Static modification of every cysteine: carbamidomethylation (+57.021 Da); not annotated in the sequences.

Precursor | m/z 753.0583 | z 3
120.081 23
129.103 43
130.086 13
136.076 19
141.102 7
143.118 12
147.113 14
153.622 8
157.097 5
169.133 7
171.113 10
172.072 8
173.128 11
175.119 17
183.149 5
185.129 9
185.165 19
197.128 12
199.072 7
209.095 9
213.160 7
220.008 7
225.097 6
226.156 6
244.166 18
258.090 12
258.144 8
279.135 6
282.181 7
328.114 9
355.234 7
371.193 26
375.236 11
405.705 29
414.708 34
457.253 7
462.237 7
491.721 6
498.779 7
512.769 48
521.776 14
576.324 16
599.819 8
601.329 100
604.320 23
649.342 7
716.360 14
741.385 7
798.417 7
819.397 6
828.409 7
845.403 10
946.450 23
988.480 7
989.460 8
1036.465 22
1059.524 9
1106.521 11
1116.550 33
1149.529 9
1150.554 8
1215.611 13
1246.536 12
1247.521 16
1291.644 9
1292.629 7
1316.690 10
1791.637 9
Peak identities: y1 = 175.119, y3 = 375.236, y5 = 601.329, y6 = 716.360, y7 = 845.403, y8 = 946.450, y9 = 1059.524, y10 = 1116.550, y11 = 1215.611, y12 = 1316.690, b5 = 604.320, b6 = 741.385, b6 2+ = 371.193, b7 = 828.409, b7 2+ = 414.708, b9 2+ = 521.776, b11 2+ = 599.819, b7-H2O 2+ = 405.705, b8-H2O 2+ = 462.237, b9-H2O 2+ = 512.769, a5 = 576.324, int VG-CO = 129.103, int GI-CO = 143.118, int VG = 157.097, int GI = 171.113, int HS = 225.097, int TVG = 258.144, imm Y = 136.076
Best match: RGYNIHSLTVGITEDPEISR
Probability: 0.99
Mods: none | Precursor mass error: +1.4 ppm | Explained intensity: 59% | Bonds covered: 13 of 19 | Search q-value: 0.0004 | Precursor neutral mass: 2256.153 Da | Residues the ladder does not order: R1-I5, P16-E17, I18-S19

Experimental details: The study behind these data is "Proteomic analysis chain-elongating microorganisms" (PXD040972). The protease here was trypsin. Spectra were recorded on Q Exactive using HCD fragmentation.